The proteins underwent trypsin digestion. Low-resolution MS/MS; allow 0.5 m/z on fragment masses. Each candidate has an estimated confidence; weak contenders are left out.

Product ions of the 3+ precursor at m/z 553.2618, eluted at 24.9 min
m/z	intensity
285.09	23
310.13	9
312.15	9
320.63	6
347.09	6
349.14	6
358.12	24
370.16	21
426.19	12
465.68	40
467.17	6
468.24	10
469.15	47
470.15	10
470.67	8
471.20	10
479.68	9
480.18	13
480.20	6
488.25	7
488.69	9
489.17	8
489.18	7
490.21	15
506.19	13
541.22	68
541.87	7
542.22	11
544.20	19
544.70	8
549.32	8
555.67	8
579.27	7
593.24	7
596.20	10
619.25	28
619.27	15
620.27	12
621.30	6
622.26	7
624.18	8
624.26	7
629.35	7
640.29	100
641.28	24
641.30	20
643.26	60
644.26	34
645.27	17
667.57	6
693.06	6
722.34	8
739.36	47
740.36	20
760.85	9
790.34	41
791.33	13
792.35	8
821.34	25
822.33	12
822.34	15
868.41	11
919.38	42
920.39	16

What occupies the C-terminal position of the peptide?
Residue: arginine (R).

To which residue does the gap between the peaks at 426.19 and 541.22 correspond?
The difference is 115.03, which corresponds to aspartate (D), residue mass 115.03.

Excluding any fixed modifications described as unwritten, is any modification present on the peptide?
None to report.

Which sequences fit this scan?
* HGYIGDFEVVDNHR [very high, 99%]

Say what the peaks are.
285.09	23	?
310.13	9	?
312.15	9	y2
320.63	6	y5^2
347.09	6	?
349.14	6	?
358.12	24	b3
370.16	21	y6^2
426.19	12	y3
465.68	40	?
467.17	6	?
468.24	10	?
469.15	47	?
470.15	10	?
470.67	8	?
471.20	10	b4
479.68	9	?
480.18	13	?
480.20	6	?
488.25	7	?
488.69	9	?
489.17	8	?
489.18	7	?
490.21	15	?
506.19	13	?
541.22	68	y4
541.87	7	?
542.22	11	?
544.20	19	?
544.70	8	?
549.32	8	?
555.67	8	?
579.27	7	?
593.24	7	?
596.20	10	?
619.25	28	?
619.27	15	?
620.27	12	?
621.30	6	?
622.26	7	y5-H2O
624.18	8	?
624.26	7	?
629.35	7	?
640.29	100	y5
641.28	24	y5 13C
641.30	20	?
643.26	60	b6
644.26	34	?
645.27	17	?
667.57	6	?
693.06	6	?
722.34	8	y6-NH3
739.36	47	y6
740.36	20	y6 13C
760.85	9	y13^2
790.34	41	b7
791.33	13	b7 13C
792.35	8	?
821.34	25	?
822.33	12	?
822.34	15	?
868.41	11	y7
919.38	42	b8
920.39	16	b8 13C

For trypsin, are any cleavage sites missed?
It has none.

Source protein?
40S small subunit ribosomal protein uS8 (A0A7L5NWM3), residues 44 to 57.

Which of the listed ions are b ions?
b3, b4, b6, b7 and b8.

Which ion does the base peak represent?
That peak, m/z 640.29, is y5: the last 5 residues (VDNHR), charge 1+.